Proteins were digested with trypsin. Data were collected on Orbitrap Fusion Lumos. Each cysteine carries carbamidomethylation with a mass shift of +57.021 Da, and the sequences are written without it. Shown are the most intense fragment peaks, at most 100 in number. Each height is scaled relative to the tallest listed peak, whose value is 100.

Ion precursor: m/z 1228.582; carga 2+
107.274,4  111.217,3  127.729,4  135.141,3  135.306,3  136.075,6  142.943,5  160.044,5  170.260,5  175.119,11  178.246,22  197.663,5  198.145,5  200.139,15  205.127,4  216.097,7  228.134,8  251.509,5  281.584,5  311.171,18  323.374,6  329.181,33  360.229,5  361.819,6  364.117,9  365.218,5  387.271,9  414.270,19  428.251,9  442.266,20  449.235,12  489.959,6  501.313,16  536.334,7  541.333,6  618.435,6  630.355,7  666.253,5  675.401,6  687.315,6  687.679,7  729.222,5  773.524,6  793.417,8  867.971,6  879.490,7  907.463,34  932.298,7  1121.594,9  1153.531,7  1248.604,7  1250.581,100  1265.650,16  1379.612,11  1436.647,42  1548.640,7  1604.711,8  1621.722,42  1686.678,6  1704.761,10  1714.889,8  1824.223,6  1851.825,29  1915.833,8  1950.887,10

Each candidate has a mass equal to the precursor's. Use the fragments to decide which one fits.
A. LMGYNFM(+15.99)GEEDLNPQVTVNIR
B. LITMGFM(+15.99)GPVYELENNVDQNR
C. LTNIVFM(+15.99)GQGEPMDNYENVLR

The answer is LTNIVFM(+15.99)GQGEPMDNYENVLR, option C. Matching the b and y ions to the spectrum gives 2 for A, 1 for B and 15 for C.

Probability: 99%
Fragment matches: 136.08 (imm Y), 175.12 (y1), 200.14 (internal-NI-CO), 216.10 (internal-TN), 228.13 (internal-NI), 311.17 (b3-H2O), 329.18 (b3), 360.23 (internal-IVF), 387.27 (y3), 414.27 (a4), 428.25 (internal-TNIV), 442.27 (b4), 501.31 (y4), 541.33 (b5), 630.36 (y5), 793.42 (y6), 907.46 (y7), 1153.53 (y9), 1250.58 (y10), 1379.61 (y11), 1436.65 (y12), 1604.71 (y14-NH3), 1621.72 (y14), 1704.76 (y15-CH4SO), 1851.83 (y16-CH4SO), 1915.83 (y16), 1950.89 (y17-CH4SO)